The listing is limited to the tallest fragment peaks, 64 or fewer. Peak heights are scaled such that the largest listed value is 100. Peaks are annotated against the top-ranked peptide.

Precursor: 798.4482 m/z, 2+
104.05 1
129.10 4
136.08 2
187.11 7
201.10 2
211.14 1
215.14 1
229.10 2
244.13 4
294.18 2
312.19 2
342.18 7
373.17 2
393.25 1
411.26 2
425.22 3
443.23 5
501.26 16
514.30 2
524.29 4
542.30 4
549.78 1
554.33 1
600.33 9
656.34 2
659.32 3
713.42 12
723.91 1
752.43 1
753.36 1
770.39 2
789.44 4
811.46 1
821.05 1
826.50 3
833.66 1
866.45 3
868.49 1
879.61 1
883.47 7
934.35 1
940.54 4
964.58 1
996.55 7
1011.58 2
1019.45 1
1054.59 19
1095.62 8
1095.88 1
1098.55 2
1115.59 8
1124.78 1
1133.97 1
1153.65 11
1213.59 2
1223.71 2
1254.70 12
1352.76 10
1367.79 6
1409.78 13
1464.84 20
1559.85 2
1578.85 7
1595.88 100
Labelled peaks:
ion	m/z
precursor	1595.88
y14	1464.84
y10	1054.59
y5	501.26
b13	1409.78
y7	713.42
y12	1254.70
y11	1153.65
b12	1352.76
y6	600.33
b10	1095.62
b8	883.47
b9	996.55
y2	187.11
b3	342.18
y13	1367.79
b4	443.23
b5-H2O	524.29
y9	940.54
b5	542.30
precursor-H2O(2+)	789.44
y3	244.13
y8	826.50
b4-H2O	425.22
b8-NH3	866.45
internal PLT	312.19
internal PLT-H2O	294.18
y4	373.17
b2	229.10
b6	656.34
b7	770.39
b11	1223.71
a5	514.30
a2	201.10
internal PLTV	411.26
internal LT	215.14
b7-NH3	753.36
internal PL	211.14
immonium M	104.05
What it could be:
* MPLTVNNIIVKEGPA	0.99
Matched intensity: 86% | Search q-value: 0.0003 | Taxon: Bos taurus

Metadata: Sample: Bos taurus. Immunopeptidomics of Theileria parva-infected bovine lymphocyte cell lines with defined BoLA genotypes, to identify parasite peptides presented by BoLA-I and BoLA-DR as candidate T-cell antigens. These runs hold BoLA-DR (ILA-21) eluted peptides from individual cell lines, split into pooled odd and even HPLC fractions. The peptides were measured without protease digestion.